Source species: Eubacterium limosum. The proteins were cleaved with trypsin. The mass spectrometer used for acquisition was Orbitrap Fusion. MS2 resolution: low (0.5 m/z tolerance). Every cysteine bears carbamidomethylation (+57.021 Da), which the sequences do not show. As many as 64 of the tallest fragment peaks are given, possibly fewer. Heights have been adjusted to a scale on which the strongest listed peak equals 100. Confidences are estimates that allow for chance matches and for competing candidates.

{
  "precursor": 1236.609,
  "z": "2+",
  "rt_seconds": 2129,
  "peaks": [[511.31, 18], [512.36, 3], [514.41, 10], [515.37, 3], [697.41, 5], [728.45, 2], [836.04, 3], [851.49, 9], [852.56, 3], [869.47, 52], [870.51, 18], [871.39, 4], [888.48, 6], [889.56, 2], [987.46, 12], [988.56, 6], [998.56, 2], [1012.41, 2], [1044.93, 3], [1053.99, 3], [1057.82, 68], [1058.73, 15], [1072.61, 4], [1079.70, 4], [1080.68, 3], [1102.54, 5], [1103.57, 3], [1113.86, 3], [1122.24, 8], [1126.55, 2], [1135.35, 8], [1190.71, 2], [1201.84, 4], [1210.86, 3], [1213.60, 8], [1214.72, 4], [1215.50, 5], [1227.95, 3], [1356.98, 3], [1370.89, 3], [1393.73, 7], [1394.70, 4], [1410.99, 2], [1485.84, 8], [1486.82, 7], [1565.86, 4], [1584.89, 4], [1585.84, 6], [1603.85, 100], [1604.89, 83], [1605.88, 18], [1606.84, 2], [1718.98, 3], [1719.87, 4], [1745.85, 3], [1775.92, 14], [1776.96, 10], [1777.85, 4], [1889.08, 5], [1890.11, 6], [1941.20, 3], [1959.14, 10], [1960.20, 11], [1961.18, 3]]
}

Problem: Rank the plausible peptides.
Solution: TKEPGALGDPLYQDVCTIFYGK
Estimated confidence: 99%

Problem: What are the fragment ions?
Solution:
514.41 y4
728.45 y6
888.48 y7
987.46 y8
1102.54 y9
1393.73 y11
1603.85 y13
1718.98 y14
1775.92 y15
1889.08 y16
1057.82 y19^2
1122.24 y20^2
869.47 b9
1079.70 b11
1370.89 b13
1485.84 b14
1584.89 b15
1959.14 b18
1135.35 b20^2
1213.60 y10-17
1585.84 y13-18
851.49 b9-18
515.37 y4 M+1
889.56 y7 M+1
988.56 y8 M+1
1080.68 b11 M+1
1103.57 y9 M+1
1394.70 y11 M+1
1486.82 b14 M+1
1604.89 y13 M+1
1719.87 y14 M+1
1776.96 y15 M+1
1890.11 y16 M+1
1960.20 b18 M+1

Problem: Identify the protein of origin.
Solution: Pyruvate:ferredoxin oxidoreductase (nifJ, A0AAC9W427), residues 330 to 351.

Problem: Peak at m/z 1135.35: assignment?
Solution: m/z 1135.35 is due to b20^2, that is, the first 20 residues (TKEPGALGDPLYQDVCTIFY), charge 2+.